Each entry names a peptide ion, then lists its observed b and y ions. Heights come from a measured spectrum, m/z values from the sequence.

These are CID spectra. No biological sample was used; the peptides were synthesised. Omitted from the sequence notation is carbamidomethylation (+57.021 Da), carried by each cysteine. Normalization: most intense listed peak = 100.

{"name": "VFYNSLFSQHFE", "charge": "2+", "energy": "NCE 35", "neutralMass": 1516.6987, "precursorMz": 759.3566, "masses": [247.14, 295.13, 410.21, 432.19, 454.22, 497.74, 524.25, 554.76, 560.25, 611.28, 612.30, 636.29, 647.28, 685.83, 709.82, 724.37, 794.35, 871.43, 907.43, 958.47, 994.46, 1086.53, 1108.51, 1223.58, 1271.57, 1370.65, 1418.64], "heights": [9, 6, 6, 23, 1, 1, 8, 1, 8, 7, 11, 50, 100, 15, 11, 19, 80, 20, 27, 3, 31, 8, 28, 8, 32, 1, 1], "label": ["b2", "y2", "b3", "y3", "y7++", "y8++", "b4", "y9++", "y4", "b5", "b10++", "y10++", "y5", "b11++", "y11++", "b6", "y6", "b7", "y7", "b8", "y8", "b9", "y9", "b10", "y10", "b11", "y11"]}

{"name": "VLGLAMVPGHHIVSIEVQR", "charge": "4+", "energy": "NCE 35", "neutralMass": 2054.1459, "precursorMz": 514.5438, "masses": [175.12, 201.63, 213.16, 266.15, 270.18, 303.18, 322.69, 366.21, 371.54, 383.27, 402.25, 409.23, 415.74, 442.26, 454.30, 457.92, 471.27, 472.28, 488.28, 490.94, 531.29, 534.62, 556.81, 558.30, 585.34, 596.00, 609.34, 613.35, 627.69, 637.85, 644.37, 652.70, 662.88, 684.41, 686.38, 706.40, 731.40, 735.91, 762.94, 781.46, 801.43, 827.46, 830.47, 836.95, 838.49, 877.00, 893.49, 943.56, 1080.62, 1112.60], "heights": [1, 1, 19, 1, 2, 2, 1, 3, 1, 3, 8, 2, 1, 15, 3, 56, 3, 6, 1, 4, 9, 4, 10, 22, 20, 4, 6, 4, 1, 2, 2, 54, 6, 6, 100, 6, 10, 8, 2, 1, 6, 5, 2, 4, 1, 1, 1, 1, 1, 1], "label": ["y1", "y3++", "b2", "y4++", "b3", "y2", "y5++", "y6++", "b11+++", "b4", "y3", "b12+++", "y7++", "b13+++", "b5", "y12+++", "b14+++", "y8++", "b10++", "y13+++", "y4", "y14+++", "b11++", "y15+++", "b6", "y16+++", "y10++", "b12++", "b18+++", "y11++", "y5", "y18+++", "b13++", "b7", "y12++", "b14++", "y6", "y13++", "b15++", "b8", "y14++", "b16++", "y7", "y15++", "b9", "b17++", "y16++", "y8", "y9", "b11"]}

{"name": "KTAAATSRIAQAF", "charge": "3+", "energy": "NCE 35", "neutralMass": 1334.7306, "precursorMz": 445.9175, "masses": [166.09, 222.13, 230.15, 237.12, 272.66, 353.21, 365.18, 372.22, 394.22, 396.72, 436.22, 450.77, 486.29, 518.28, 544.31, 549.30, 550.31, 553.80, 585.83, 604.33, 705.40, 787.44, 792.44, 893.48, 900.53, 971.56], "heights": [10, 1, 1, 6, 1, 1, 6, 1, 2, 1, 1, 1, 17, 1, 1, 1, 25, 1, 100, 1, 1, 1, 1, 1, 1, 1], "label": ["y1", "b5++", "b2", "y2", "b6++", "y6++", "y3", "b4", "b8++", "y7++", "y4", "b9++", "b10++", "y10++", "b6", "y5", "b11++", "y11++", "b12++", "y12++", "y6", "b8", "y7", "y8", "b9", "b10"]}

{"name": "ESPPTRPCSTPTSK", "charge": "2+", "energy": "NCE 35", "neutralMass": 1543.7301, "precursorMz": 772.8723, "masses": [217.08, 234.14, 314.13, 335.19, 383.20, 411.19, 432.25, 439.21, 463.21, 512.24, 517.26, 533.29, 557.25, 567.78, 605.78, 616.31, 620.33, 656.30, 664.84, 668.34, 699.82, 708.35, 765.39, 780.36, 877.41, 925.42, 1012.45, 1033.51, 1113.50, 1134.56, 1210.55, 1231.61, 1311.60, 1328.66, 1398.63, 1415.69], "heights": [1, 2, 1, 1, 1, 1, 16, 1, 1, 1, 1, 3, 1, 1, 1, 2, 2, 18, 100, 6, 7, 51, 4, 1, 12, 1, 2, 2, 17, 1, 1, 6, 5, 2, 4, 1], "label": ["b2", "y2", "b3", "y3", "b7++", "b4", "y4", "y8++", "b8++", "b5", "y9++", "y5", "b10++", "y10++", "b11++", "y11++", "y6", "b12++", "y12++", "b6", "b13++", "y13++", "b7", "y7", "y8", "b8", "b9", "y9", "b10", "y10", "b11", "y11", "b12", "y12", "b13", "y13"]}

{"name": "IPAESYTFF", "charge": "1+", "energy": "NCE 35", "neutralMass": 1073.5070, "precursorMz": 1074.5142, "masses": [313.15, 411.22, 414.20, 498.26, 577.27, 661.32, 664.30, 762.37, 793.34, 864.38, 909.44, 961.43], "heights": [1, 16, 2, 14, 3, 34, 2, 35, 3, 8, 100, 31], "label": ["y2", "b4", "y3", "b5", "y4", "b6", "y5", "b7", "y6", "y7", "b8", "y8"]}

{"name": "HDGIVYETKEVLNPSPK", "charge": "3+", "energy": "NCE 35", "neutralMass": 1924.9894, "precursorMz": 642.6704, "masses": [212.10, 244.17, 253.09, 310.11, 328.19, 331.20, 343.17, 407.69, 423.20, 428.25, 442.25, 458.21, 506.30, 522.26, 522.27, 542.29, 556.82, 586.78, 621.34, 636.32, 655.38, 685.33, 692.86, 702.87, 749.88, 752.41, 754.45, 798.41, 808.95, 814.37, 837.46, 841.92, 883.49, 890.45, 894.97, 915.42, 1011.58, 1043.52, 1112.63, 1241.67, 1271.63, 1384.71, 1404.74], "heights": [3, 17, 21, 4, 2, 4, 3, 2, 13, 22, 2, 3, 15, 30, 30, 25, 75, 25, 14, 22, 25, 19, 7, 14, 23, 23, 39, 4, 6, 66, 100, 31, 82, 7, 97, 24, 10, 8, 7, 2, 1, 2, 1], "label": ["b4++", "y2", "b2", "b3", "y6++", "y3", "b6++", "b7++", "b4", "y4", "y8++", "b8++", "y9++", "b9++", "b5", "y5", "y10++", "b10++", "y11++", "b11++", "y6", "b6", "b12++", "y12++", "b13++", "y13++", "y7", "b14++", "y14++", "b7", "y15++", "b15++", "y8", "b16++", "y16++", "b8", "y9", "b9", "y10", "y11", "b11", "b12", "y12"]}

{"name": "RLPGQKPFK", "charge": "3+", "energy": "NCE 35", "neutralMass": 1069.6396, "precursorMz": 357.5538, "masses": [147.11, 184.13, 196.12, 212.64, 260.17, 270.19, 276.67, 294.18, 324.20, 340.71, 352.71, 367.25, 389.24, 391.23, 401.23, 424.27, 457.78, 462.77, 519.33, 552.33, 647.39, 680.42, 704.41, 801.46], "heights": [24, 7, 3, 3, 5, 85, 6, 11, 4, 3, 1, 2, 13, 100, 7, 39, 1, 55, 21, 71, 3, 15, 3, 2], "label": ["y1", "b3++", "y3++", "b4++", "y4++", "b2", "b5++", "y2", "y5++", "b6++", "y6++", "b3", "b7++", "y3", "y7++", "b4", "y8++", "b8++", "y4", "b5", "y5", "b6", "y6", "y7"]}

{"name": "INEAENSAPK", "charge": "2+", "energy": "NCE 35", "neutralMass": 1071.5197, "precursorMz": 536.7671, "masses": [228.13, 244.17, 315.20, 357.18, 358.68, 402.23, 423.20, 428.21, 480.23, 516.28, 557.26, 645.32, 671.30, 716.36, 758.33, 829.37, 845.40, 926.42, 959.44], "heights": [35, 33, 13, 27, 1, 8, 2, 10, 20, 22, 6, 49, 3, 71, 3, 14, 100, 1, 17], "label": ["b2", "y2", "y3", "b3", "y7++", "y4", "y8++", "b4", "y9++", "y5", "b5", "y6", "b6", "y7", "b7", "b8", "y8", "b9", "y9"]}

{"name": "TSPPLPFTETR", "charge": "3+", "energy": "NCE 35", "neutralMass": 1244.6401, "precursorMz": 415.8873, "masses": [138.59, 175.12, 189.09, 203.11, 253.63, 276.17, 286.14, 327.17, 375.69, 383.19, 405.21, 432.23, 480.76, 496.28, 506.26, 529.29, 572.80, 593.33, 653.33, 740.40, 750.38], "heights": [1, 2, 46, 1, 10, 5, 1, 4, 68, 8, 22, 1, 2, 42, 37, 100, 1, 20, 12, 9, 3], "label": ["y2++", "y1", "b2", "y3++", "y4++", "y2", "b3", "y5++", "y6++", "b4", "y3", "y7++", "y8++", "b5", "y4", "y9++", "y10++", "b6", "y5", "b7", "y6"]}

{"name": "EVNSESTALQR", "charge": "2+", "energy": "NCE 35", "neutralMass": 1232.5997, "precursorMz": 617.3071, "masses": [175.12, 229.12, 303.18, 338.19, 343.16, 402.71, 416.26, 430.19, 446.23, 487.30, 559.24, 588.35, 646.27, 675.38, 747.32, 804.42, 818.35, 891.45, 931.44, 1005.50, 1059.50, 1104.56], "heights": [4, 11, 41, 1, 1, 1, 57, 4, 3, 55, 11, 49, 1, 100, 1, 63, 2, 9, 2, 2, 2, 2], "label": ["y1", "b2", "y2", "y6++", "b3", "y7++", "y3", "b4", "y8++", "y4", "b5", "y5", "b6", "y6", "b7", "y7", "b8", "y8", "b9", "y9", "b10", "y10"]}

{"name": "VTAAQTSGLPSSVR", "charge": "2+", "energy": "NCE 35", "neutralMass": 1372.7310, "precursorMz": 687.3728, "masses": [201.12, 272.16, 274.19, 343.20, 361.22, 401.72, 448.25, 452.25, 471.26, 516.28, 545.30, 551.80, 572.30, 587.31, 637.84, 658.39, 659.34, 715.41, 716.36, 802.44, 829.44, 903.49, 926.49, 1013.53, 1031.55, 1100.56, 1102.59, 1173.62, 1199.63, 1274.67], "heights": [1, 1, 1, 5, 2, 1, 2, 1, 7, 1, 100, 1, 6, 4, 2, 8, 8, 24, 10, 24, 41, 26, 1, 3, 13, 1, 4, 2, 3, 1], "label": ["b2", "b3", "y2", "b4", "y3", "y8++", "y4", "y9++", "b5", "y10++", "y5", "y11++", "b6", "y12++", "y13++", "y6", "b7", "y7", "b8", "y8", "b9", "y9", "b10", "b11", "y10", "b12", "y11", "y12", "b13", "y13"]}

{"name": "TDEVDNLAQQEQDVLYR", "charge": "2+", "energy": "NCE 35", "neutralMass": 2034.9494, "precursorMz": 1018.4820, "masses": [338.18, 346.12, 445.19, 451.27, 550.33, 560.22, 625.31, 665.36, 674.26, 681.85, 738.88, 787.35, 793.42, 796.39, 845.92, 858.38, 910.44, 922.46, 967.96, 986.44, 1050.52, 1114.50, 1178.58, 1243.54, 1249.62, 1362.70, 1371.60, 1476.74, 1486.63, 1585.70, 1591.77, 1690.84, 1698.78, 1819.88, 1861.84], "heights": [20, 3, 4, 46, 18, 7, 3, 26, 4, 1, 1, 22, 24, 3, 8, 15, 6, 41, 2, 23, 54, 15, 65, 11, 100, 15, 9, 18, 9, 36, 19, 2, 20, 1, 11], "label": ["y2", "b3", "b4", "y3", "y4", "b5", "y10++", "y5", "b6", "y11++", "y12++", "b7", "y6", "y13++", "y14++", "b8", "y15++", "y7", "y16++", "b9", "y8", "b10", "y9", "b11", "y10", "y11", "b12", "y12", "b13", "b14", "y13", "y14", "b15", "y15", "b16"]}

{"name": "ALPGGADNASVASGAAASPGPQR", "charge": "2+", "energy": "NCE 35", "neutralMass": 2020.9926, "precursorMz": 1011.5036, "masses": [339.20, 396.22, 400.23, 457.25, 467.26, 554.30, 582.29, 584.81, 628.32, 641.34, 696.33, 712.37, 767.37, 778.38, 783.41, 813.90, 842.41, 854.40, 854.45, 911.47, 919.44, 953.47, 975.99, 998.50, 1024.51, 1069.54, 1111.54, 1168.56, 1168.61, 1239.60, 1255.64, 1310.63, 1326.68, 1381.67, 1440.72, 1468.70, 1555.75, 1565.76, 1622.78, 1626.78, 1683.80, 1719.83, 1740.83, 1837.88, 1847.89], "heights": [1, 1, 1, 1, 1, 16, 1, 1, 1, 13, 1, 5, 2, 1, 6, 1, 1, 2, 2, 5, 100, 5, 1, 5, 1, 10, 2, 3, 3, 3, 5, 2, 1, 8, 3, 9, 1, 1, 1, 1, 1, 1, 1, 1, 1], "label": ["b4", "b5", "y3", "y4", "b6", "y5", "b7", "y13++", "y14++", "y6", "b8", "y7", "b9", "y17++", "y8", "y18++", "y19++", "b10", "y9", "y10", "y21++", "b11", "y22++", "y11", "b12", "y12", "b13", "b14", "y13", "b15", "y14", "b16", "y15", "b17", "y16", "b18", "y17", "b19", "b20", "y18", "y19", "b21", "y20", "y21", "b22"]}